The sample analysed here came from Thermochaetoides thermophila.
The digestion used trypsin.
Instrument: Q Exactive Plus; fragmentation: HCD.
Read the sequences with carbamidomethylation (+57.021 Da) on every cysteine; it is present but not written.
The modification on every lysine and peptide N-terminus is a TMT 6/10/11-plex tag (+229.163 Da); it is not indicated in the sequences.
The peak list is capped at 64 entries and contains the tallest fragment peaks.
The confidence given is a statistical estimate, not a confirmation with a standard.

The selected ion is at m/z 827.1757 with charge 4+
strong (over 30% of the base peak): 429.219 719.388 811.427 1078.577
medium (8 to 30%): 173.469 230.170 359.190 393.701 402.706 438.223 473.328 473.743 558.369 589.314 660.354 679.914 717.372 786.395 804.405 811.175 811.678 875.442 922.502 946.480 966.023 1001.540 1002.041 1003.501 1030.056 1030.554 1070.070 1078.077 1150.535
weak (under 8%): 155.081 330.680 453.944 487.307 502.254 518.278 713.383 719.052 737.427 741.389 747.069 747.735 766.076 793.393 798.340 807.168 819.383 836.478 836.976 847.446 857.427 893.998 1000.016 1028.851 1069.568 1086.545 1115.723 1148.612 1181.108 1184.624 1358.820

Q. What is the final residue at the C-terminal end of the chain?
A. Lysine, symbol K.

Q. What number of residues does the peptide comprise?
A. The peptide has 28 residues.

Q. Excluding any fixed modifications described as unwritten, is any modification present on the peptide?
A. Yes, it carries oxidation on M12 and deamidation on N21.

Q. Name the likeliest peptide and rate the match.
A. GGSSAAGSAAGM[Oxidation]PGASGNAQN[Deamidated]QDKERPK
Confidence: 0.95
Competing matches: none close

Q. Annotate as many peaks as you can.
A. 1078.58 -> y16++, 719.39 -> y16+++, 811.43 -> prec-CH4SO++++ M+1, 811.68 -> prec-CH4SO++++ M+2, 1003.50 -> b11, 966.02 -> y13++, 811.18 -> prec-CH4SO++++, 875.44 -> b9, 589.31 -> b5, 786.40 -> b8-H2O, 804.41 -> b8, 1030.55 -> y15++ M+1, 946.48 -> b10, 1002.04 -> y14++ M+1, 1070.07 -> y16-NH3++, 679.91 -> y7++, 558.37 -> y5++, 922.50 -> y12++, 717.37 -> b7, 660.35 -> b6, 1150.54 -> b12, 1030.06 -> y15++, 473.33 -> y2, 1001.54 -> y14++, 230.17 -> tag ion, 1086.55 -> b12-CH4SO, 836.98 -> y10++, 1115.72 -> y5, 1069.57 -> y16-H2O++, 737.43 -> y8++, 1358.82 -> y7, 518.28 -> b4, 487.31 -> int. KE, 155.08 -> int. PG, 857.43 -> b9-H2O, 847.45 -> a9, 894.00 -> y11++

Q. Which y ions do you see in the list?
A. y2, y5, y7, y8, y10, y11, y12, y13, y14, y15 and y16.

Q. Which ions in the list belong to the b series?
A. b4, b5, b6, b7, b8, b9, b10, b11 and b12.

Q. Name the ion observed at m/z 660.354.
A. Ion b6 is the peak at m/z 660.354: the first 6 residues (GGSSAA), charge 1+.